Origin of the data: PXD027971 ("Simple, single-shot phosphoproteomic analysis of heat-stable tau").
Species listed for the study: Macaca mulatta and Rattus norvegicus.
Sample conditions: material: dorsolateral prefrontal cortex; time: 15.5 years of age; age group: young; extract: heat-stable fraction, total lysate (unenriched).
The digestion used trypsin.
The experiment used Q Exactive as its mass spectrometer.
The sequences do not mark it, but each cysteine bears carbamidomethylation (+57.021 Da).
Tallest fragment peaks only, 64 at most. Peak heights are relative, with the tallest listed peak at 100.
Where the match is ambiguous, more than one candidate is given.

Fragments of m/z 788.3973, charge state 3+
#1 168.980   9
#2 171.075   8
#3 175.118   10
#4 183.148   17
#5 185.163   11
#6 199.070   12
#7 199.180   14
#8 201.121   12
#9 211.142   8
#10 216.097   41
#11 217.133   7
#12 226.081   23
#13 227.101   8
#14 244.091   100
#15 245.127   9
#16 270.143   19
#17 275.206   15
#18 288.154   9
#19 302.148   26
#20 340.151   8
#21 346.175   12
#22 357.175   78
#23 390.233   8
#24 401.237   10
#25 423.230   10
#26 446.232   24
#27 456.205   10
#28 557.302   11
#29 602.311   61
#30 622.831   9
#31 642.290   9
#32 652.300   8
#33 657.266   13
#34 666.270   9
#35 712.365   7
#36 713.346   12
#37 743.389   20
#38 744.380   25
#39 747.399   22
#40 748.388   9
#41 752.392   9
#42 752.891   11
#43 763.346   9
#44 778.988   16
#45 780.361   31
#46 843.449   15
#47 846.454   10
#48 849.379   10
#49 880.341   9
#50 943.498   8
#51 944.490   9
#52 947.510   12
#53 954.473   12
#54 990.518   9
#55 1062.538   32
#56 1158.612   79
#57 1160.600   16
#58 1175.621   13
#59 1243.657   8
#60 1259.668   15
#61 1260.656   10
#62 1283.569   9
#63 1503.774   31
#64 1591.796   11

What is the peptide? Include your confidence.
NEIVTDTSPFTPAFLQPDDKK
How sure: confident
Competing matches: none close

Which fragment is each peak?
201.121 int VT | 216.097 a2 | 217.133 int PF-CO | 226.081 b2-H2O | 244.091 b2 | 245.127 int PF | 270.143 int TPA | 275.206 y2 | 340.151 b3-NH3 | 346.175 int PFT | 357.175 b3 | 390.233 y3 | 456.205 int PDDK | 557.302 int PAFLQ | 602.311 y5 | 712.365 y6-H2O | 713.346 y6-NH3 | 743.389 y13-H2O^2+ | 752.392 y13^2+ | 752.891 y13^2+ isotope | 843.449 y7 | 954.473 y17^2+ | 990.518 y8 | 1158.612 y10 | 1503.774 y13

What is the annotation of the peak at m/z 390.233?
The peak at m/z 390.233 is the ion y3, which here means the last 3 residues (DKK), charge 1+.

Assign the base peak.
Assignment for m/z 244.091: b2, i.e. the first 2 residues (NE), charge 1+.

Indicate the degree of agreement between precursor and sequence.
theoretical_mz=788.3970; error=+0.3 ppm.

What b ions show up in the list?
b2 and b3.